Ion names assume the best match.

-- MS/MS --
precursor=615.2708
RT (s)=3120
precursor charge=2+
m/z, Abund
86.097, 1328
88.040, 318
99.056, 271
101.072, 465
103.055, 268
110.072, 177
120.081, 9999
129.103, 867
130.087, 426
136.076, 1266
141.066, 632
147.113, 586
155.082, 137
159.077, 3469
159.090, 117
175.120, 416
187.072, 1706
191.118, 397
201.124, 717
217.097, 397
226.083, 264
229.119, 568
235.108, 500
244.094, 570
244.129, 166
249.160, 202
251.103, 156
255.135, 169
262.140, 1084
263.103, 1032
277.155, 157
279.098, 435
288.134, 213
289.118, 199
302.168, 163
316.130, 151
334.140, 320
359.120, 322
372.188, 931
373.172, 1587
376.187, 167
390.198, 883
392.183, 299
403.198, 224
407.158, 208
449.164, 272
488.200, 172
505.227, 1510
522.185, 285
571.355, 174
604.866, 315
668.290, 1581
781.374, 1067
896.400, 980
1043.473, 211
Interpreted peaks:
y(1) 147.113
y(2) 262.140
y(3) 390.198
y(4) 505.227
y(5) 668.290
y(6) 781.374
y(7) 896.400
y(8) 1043.473
b(2) 187.072
b(3) 334.140
b(4) 449.164
y(1)-H2O 129.103
y(1)-NH3 130.087
y(2)-H2O 244.129
y(3)-H2O 372.188
y(3)-NH3 373.172
y(4)-NH3 488.200
b(3)-H2O 316.130
a(1) 88.040
a(2) 159.077
internal DL-CO 201.124
internal DL 229.119
internal FD-CO 235.108
internal DQ 244.094
internal LY-CO 249.160
internal YD-CO 251.103
internal FD 263.103
internal LY 277.155
internal YD 279.098
internal DQD 359.120
internal FDL 376.187
internal DLY 392.183
internal YDQ 407.158
internal YDQD 522.185
imm(L/I) 86.097
imm(Q) 101.072
imm(F) 120.081
imm(Y) 136.076
Call: DAFDLYDQDK
Match probability: 99%
Chemical formula: C54H76N12O21
Precursor mass error: +1.8 ppm
Share of listed intensity explained: 89%
Backbone bonds with an ion: 8 of 9
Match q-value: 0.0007
Neutral mass: 1228.527 Da
Stretches of unproven order: D1-A2

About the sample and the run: The sample was obtained from Arabidopsis thaliana. The study follows Arabidopsis seed germination over 72 hours, from dry seed through 24, 36, 48, 60 and 72 hours after imbibition. It focuses on the heat-stable proteome, including late embryogenesis abundant proteins, alongside primary metabolites. Three biological replicates per time point were used for proteomics. Sample details: strain: Col-0; genotype: wild type; extract: heat-stable protein fraction. Protein digestion was performed with trypsin. Data were collected with HCD fragmentation on Q Exactive HF.